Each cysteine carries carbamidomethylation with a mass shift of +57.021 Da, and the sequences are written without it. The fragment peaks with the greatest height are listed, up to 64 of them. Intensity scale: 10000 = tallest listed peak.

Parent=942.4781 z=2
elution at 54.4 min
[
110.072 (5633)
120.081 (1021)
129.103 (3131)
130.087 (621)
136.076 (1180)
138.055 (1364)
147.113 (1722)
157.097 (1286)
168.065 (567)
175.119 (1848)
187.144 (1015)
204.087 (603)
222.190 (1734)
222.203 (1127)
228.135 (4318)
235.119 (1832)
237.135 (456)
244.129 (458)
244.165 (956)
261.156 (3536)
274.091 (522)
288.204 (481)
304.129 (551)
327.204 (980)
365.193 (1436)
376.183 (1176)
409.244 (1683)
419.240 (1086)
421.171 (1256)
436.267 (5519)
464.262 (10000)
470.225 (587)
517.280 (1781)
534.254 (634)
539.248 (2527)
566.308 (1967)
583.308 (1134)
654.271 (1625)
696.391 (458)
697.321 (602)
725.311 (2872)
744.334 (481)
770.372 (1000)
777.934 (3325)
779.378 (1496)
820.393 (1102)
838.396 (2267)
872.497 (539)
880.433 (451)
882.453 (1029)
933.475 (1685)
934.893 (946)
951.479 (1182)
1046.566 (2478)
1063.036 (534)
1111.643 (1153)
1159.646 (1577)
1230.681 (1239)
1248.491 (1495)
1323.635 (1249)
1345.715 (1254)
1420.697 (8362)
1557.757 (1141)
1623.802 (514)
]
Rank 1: GVAVHPSGDIIIADYDNK
Confidence: 0.99
Modified residues: none | Chemical formula: C83H130N22O28 | Backbone bonds with an ion: 14 of 17 | Source protein: Tripartite motif-containing protein 2 (TRIM2, Q9C040) | Protein's organism: Homo sapiens | Measured neutral mass: 1882.942 Da | Residues whose order the peaks leave open: G1-V2, S7-D9
Fragment matches:
[
110.072 (5633) "imm H"
120.081 (1021) "?"
129.103 (3131) "a2"
130.087 (621) "y1-NH3"
136.076 (1180) "imm Y"
138.055 (1364) "?"
147.113 (1722) "y1"
157.097 (1286) "b2"
168.065 (567) "?"
175.119 (1848) "?"
187.144 (1015) "?"
204.087 (603) "?"
222.190 (1734) "?"
222.203 (1127) "?"
228.135 (4318) "b3"
235.119 (1832) "internal HP"
237.135 (456) "internal VH"
244.129 (458) "y2-NH3"
244.165 (956) "?"
261.156 (3536) "y2"
274.091 (522) "?"
288.204 (481) "?"
304.129 (551) "?"
327.204 (980) "b4"
365.193 (1436) "?"
376.183 (1176) "y3"
409.244 (1683) "?"
419.240 (1086) "?"
421.171 (1256) "?"
436.267 (5519) "a5"
464.262 (10000) "b5"
470.225 (587) "internal PSGDI"
517.280 (1781) "?"
534.254 (634) "?"
539.248 (2527) "y4"
566.308 (1967) "?"
583.308 (1134) "internal PSGDII"
654.271 (1625) "y5"
696.391 (458) "?"
697.321 (602) "?"
725.311 (2872) "y6"
744.334 (481) "?"
770.372 (1000) "y14-H2O²⁺"
777.934 (3325) "?"
779.378 (1496) "y14²⁺"
820.393 (1102) "b9"
838.396 (2267) "y7"
872.497 (539) "?"
880.433 (451) "?"
882.453 (1029) "?"
933.475 (1685) "b10"
934.893 (946) "?"
951.479 (1182) "y8"
1046.566 (2478) "b11"
1063.036 (534) "?"
1111.643 (1153) "?"
1159.646 (1577) "b12"
1230.681 (1239) "b13"
1248.491 (1495) "?"
1323.635 (1249) "y12"
1345.715 (1254) "b14"
1420.697 (8362) "y13"
1557.757 (1141) "y14"
1623.802 (514) "b16"
]

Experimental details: Species of origin: Homo sapiens. Sample conditions: material: kidney tissue; method: LC-MS/MS, Q Exactive HF. Fragmentation method: HCD.